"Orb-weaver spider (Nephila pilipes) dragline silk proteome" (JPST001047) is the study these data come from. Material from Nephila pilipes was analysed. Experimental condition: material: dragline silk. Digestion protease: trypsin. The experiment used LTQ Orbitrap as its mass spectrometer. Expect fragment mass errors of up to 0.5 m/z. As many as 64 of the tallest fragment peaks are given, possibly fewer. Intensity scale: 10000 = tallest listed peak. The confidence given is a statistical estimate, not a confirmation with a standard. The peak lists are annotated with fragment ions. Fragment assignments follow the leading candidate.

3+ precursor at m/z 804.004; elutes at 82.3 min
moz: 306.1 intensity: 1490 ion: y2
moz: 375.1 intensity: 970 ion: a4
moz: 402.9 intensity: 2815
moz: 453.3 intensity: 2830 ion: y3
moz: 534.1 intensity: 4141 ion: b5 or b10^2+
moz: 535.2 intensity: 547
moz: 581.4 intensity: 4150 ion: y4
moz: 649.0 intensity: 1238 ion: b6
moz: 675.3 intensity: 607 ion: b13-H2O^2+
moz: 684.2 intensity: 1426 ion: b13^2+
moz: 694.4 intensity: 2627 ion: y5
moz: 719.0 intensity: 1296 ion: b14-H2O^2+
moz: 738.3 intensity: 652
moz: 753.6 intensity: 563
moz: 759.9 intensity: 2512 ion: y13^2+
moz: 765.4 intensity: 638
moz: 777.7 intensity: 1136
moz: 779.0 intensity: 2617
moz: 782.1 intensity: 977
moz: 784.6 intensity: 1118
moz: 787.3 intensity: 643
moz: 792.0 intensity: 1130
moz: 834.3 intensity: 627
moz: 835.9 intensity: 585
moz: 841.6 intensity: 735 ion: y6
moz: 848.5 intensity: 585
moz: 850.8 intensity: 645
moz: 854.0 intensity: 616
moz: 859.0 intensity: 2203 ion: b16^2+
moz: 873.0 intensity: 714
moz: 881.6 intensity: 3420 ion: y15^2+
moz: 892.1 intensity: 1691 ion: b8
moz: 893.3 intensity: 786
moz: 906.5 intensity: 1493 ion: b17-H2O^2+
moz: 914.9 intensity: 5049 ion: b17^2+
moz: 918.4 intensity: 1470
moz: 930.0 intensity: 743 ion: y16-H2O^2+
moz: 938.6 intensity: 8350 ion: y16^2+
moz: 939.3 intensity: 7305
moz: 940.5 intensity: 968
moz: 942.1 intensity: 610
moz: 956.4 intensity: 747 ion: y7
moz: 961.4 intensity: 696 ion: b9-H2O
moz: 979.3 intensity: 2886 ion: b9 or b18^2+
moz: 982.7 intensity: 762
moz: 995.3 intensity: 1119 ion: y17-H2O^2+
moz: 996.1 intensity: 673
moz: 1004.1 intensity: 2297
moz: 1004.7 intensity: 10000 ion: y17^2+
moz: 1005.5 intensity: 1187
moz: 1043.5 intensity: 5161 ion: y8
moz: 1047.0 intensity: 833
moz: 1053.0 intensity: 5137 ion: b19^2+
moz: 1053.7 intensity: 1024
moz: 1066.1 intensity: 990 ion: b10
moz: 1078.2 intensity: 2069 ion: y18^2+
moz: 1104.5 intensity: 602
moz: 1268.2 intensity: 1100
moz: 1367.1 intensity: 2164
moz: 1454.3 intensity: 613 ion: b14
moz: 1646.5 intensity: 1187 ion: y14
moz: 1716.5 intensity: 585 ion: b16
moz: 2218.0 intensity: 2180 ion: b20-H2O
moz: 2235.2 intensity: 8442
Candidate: TN[-17.0265]GFMDDQSSSDVSDFLQFMR, favoured, 70%; anything else, outside chance, 30%
Neutral mass: 2408.990 Da